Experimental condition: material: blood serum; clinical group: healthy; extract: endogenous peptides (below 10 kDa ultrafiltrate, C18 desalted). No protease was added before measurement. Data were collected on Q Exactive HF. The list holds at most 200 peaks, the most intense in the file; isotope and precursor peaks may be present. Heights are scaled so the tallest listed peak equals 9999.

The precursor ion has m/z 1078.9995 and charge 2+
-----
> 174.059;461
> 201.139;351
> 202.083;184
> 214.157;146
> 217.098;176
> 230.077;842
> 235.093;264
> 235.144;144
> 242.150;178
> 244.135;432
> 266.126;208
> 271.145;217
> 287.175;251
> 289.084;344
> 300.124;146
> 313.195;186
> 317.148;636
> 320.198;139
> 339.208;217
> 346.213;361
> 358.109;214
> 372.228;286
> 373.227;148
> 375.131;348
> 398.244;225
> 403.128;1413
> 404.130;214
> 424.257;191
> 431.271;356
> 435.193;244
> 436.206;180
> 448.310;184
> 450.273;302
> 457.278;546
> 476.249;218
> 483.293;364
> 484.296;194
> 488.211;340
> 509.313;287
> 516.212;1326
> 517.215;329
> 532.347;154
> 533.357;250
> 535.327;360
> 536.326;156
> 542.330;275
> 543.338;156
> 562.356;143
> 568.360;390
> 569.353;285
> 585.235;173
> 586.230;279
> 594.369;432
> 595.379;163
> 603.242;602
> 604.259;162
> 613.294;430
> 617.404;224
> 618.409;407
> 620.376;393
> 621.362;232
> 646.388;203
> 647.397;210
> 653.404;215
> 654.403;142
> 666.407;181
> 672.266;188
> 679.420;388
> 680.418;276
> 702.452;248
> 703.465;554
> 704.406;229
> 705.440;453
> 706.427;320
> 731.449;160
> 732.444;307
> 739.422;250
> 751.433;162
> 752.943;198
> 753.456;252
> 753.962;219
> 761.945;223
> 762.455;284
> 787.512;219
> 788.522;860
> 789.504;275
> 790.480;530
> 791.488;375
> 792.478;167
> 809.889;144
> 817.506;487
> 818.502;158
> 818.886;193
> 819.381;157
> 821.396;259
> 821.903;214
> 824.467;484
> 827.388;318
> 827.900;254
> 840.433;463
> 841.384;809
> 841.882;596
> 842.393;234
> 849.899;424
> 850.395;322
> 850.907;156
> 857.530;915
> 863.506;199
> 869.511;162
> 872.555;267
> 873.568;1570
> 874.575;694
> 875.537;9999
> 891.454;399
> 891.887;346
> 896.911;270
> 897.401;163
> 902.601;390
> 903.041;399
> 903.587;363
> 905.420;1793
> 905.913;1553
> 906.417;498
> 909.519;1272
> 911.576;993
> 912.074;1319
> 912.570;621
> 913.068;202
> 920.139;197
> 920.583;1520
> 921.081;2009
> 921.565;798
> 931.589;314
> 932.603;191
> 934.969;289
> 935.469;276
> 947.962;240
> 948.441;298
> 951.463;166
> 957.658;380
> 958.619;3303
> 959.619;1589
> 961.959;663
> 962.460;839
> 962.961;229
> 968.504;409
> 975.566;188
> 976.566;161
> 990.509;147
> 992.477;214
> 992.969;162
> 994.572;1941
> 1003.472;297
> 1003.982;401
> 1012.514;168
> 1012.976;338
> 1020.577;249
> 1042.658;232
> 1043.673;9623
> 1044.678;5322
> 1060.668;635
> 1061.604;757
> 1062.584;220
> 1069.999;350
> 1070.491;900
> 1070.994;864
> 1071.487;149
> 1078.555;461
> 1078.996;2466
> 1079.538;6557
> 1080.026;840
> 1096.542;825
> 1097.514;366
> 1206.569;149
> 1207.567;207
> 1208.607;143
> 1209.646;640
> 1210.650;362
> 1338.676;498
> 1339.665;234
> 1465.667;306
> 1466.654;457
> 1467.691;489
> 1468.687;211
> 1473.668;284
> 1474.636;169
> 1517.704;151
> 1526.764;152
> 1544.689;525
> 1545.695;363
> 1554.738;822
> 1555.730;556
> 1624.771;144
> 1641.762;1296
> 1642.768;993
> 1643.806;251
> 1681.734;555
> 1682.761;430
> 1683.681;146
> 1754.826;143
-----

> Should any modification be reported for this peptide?
Yes. To be listed: acetylation on the N-terminus.

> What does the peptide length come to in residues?
A total of 18 residues.

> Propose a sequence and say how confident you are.
[Acetyl]-MDNLSSEEIQQRAHQITD [99%]

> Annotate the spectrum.
- b1+, 174.059
- y2+, 235.093
- b2+, 289.084
- a3+, 375.131
- b3+, 403.128
- b3+ isotope, 404.130
- b4+, 516.212
- b4+ isotope, 517.215
- b5-H2O+, 585.235
- b5+, 603.242
- y5+, 613.294
- b6-H2O+, 672.266
- y14++, 821.396
- y14++ isotope, 821.903
- y7+, 840.433
- b14++, 841.384
- b14++ isotope, 841.882
- b15-NH3++, 896.911
- b15++, 905.420
- y16++, 934.969
- y16++ isotope, 935.469
- y8-NH3+, 951.463
- b16++, 961.959
- b16++ isotope, 962.460
- b16++ 2nd isotope, 962.961
- y8+, 968.504
- y17++, 992.477
- b17-H2O++, 1003.472
- b17-NH3++, 1003.982
- p-H2O++, 1069.999
- p-NH3++, 1070.491
- p-NH3++ isotope, 1070.994
- p-NH3++ 2nd isotope, 1071.487
- p++, 1078.996
- y9+, 1096.542
- y10+, 1209.646
- y10+ isotope, 1210.650
- y11+, 1338.676
- y12+, 1467.691
- y12+ isotope, 1468.687
- b12+, 1473.668
- b13+, 1544.689
- b13+ isotope, 1545.695
- y13+, 1554.738
- y13+ isotope, 1555.730
- y14-NH3+, 1624.771
- y14+, 1641.762
- y14+ isotope, 1642.768
- b14+, 1681.734